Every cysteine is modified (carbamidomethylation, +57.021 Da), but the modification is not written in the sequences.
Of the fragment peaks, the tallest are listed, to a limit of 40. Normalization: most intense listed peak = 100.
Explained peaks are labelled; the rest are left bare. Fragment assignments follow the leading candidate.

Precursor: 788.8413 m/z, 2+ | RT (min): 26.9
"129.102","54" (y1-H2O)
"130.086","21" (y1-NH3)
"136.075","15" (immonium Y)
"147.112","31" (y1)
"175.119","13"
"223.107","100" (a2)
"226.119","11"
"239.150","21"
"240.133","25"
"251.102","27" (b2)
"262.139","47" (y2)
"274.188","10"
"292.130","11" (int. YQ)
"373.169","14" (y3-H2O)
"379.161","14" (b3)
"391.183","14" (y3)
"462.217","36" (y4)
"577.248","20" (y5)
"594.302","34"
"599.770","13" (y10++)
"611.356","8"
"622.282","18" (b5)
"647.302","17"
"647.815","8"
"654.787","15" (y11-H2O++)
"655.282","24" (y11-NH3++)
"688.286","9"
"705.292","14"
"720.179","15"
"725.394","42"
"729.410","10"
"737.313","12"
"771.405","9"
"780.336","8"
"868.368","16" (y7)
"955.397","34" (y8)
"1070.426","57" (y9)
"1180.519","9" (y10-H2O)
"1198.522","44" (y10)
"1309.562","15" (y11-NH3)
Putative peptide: SYQKN[+0.9840]SYQDAEDK
Conf.: 0.99
Chemical formula: C66H97N17O28
Theoretical neutral mass: 1575.6689 Da
Mass error: -0.5 ppm
Share of listed intensity explained: 71%
Backbone bonds with an ion: 10 of 12
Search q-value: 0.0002
Protein match: Caldesmon 1 (Cald1, E9QA15)
Location: 171-183

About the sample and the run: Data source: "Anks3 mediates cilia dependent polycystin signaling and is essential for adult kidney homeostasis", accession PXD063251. Derived from Mus musculus. Anti-Anks3 immunoprecipitation with Protein G magnetic beads; SDS-PAGE, 75 kDa band excised, in-gel reduction, alkylation and trypsin digestion; nanoACQUITY C18 nanoLC, Orbitrap HCD MS/MS, label-free quantitation, triplicate injections. Proteins were cut into peptides with trypsin. Analysis was carried out on Q Exactive Plus.